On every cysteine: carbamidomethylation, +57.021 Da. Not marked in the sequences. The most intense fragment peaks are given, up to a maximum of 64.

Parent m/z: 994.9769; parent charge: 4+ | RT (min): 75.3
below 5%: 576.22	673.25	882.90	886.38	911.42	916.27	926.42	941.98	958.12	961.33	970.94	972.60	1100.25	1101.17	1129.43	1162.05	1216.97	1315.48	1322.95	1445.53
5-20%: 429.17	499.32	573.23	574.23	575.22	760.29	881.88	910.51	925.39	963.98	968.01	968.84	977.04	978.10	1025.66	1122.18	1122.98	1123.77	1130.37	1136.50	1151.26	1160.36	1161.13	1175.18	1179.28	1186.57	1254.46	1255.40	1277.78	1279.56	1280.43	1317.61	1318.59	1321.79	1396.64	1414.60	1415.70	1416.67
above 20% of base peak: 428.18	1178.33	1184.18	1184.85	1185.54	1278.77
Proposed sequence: DAPMFVVGVN[Deamidated]EHEYKPDLDIVSNASCTTNCLAPLAK
P(correct): 0.75
Precursor neutral mass: 3975.878 Da
Explained peaks: 428.18 y4 | 499.32 y5 | 886.38 y8 | 968.01 y18(2+) | 760.29 b7 | 916.27 b9 | 1185.54 b21(2+) | 1321.79 b24(2+) | 1184.18 b32(3+) | 1317.61 y12-H2O | 1160.36 b11 or b31(3+) | 429.17 y4 iso1

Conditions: The digestion used trypsin. For these spectra the fragmentation method was CID. Fragment masses are of low resolution, good to about 0.5 m/z.